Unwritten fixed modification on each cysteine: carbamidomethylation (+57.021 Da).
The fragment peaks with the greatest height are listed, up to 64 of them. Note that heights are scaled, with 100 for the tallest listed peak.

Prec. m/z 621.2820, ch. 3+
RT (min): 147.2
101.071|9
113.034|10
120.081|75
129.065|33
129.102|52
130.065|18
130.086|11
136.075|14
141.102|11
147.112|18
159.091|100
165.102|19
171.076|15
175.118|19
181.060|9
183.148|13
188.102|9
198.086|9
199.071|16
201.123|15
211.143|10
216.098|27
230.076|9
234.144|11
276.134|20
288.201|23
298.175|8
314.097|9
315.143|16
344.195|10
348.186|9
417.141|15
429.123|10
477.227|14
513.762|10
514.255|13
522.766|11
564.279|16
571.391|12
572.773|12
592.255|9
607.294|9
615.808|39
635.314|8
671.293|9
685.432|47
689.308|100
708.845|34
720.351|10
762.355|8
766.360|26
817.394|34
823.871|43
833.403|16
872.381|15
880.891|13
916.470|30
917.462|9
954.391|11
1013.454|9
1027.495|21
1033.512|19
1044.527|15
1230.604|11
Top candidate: TNDDWWQVKPDENSK [high]
Modified residues: none
Formula: C81H116N22O29
Calculated mass: 1860.8279 Da
Precursor mass error: -2.0 ppm
Matched intensity: 61%
Backbone bonds with an ion: 14 of 14
Protein match: Rho GTPase-activating protein 12 (ARHGAP12, Q8IWW6)
Residues: 46-60
Measured neutral mass: 1860.824 Da
Order taken from the database: none
What each peak is:
101.071|9 "Imm-Q"
113.034|10 "?"
120.081|75 "?"
129.065|33 "?"
129.102|52 "y1-H2O"
130.065|18 "?"
130.086|11 "y1-NH3"
136.075|14 "?"
141.102|11 "?"
147.112|18 "y1"
159.091|100 "Imm-W"
165.102|19 "?"
171.076|15 "?"
175.118|19 "?"
181.060|9 "?"
183.148|13 "?"
188.102|9 "a2"
198.086|9 "b2-H2O"
199.071|16 "b2-NH3"
201.123|15 "?"
211.143|10 "?"
216.098|27 "b2"
230.076|9 "ND internal"
234.144|11 "y2"
276.134|20 "?"
288.201|23 "?"
298.175|8 "?"
314.097|9 "b3-NH3"
315.143|16 "WQ internal"
344.195|10 "?"
348.186|9 "y3"
417.141|15 "DDW internal"
429.123|10 "b4-NH3"
477.227|14 "y4"
513.762|10 "y9-H2O++"
514.255|13 "y9-NH3++"
522.766|11 "y9++"
564.279|16 "?"
571.391|12 "?"
572.773|12 "?"
592.255|9 "y5"
607.294|9 "y10-NH3++"
615.808|39 "y10++"
635.314|8 "?"
671.293|9 "y6-H2O"
685.432|47 "?"
689.308|100 "y6"
708.845|34 "y11++"
720.351|10 "?"
762.355|8 "?"
766.360|26 "y12++"
817.394|34 "y7"
823.871|43 "y13++"
833.403|16 "?"
872.381|15 "y14-NH3++"
880.891|13 "y14++"
916.470|30 "y8"
917.462|9 "?"
954.391|11 "?"
1013.454|9 "?"
1027.495|21 "y9-NH3"
1033.512|19 "?"
1044.527|15 "y9"
1230.604|11 "y10"

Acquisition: Material from Homo sapiens was analysed. Method development study of an online two-dimensional reverse phase/reverse phase LC-MS/MS platform with a non-contiguous fractionating and concatenating (NCFC) device, compared with conventional contiguous 2D-RP/RPLC. A 20 ug human peptide digest was separated into 10 online fractions, run in triplicate with concatenation and once without. Experimental condition: fraction: 02. Enzyme used for proteolysis: trypsin. Fragment ions were generated by HCD.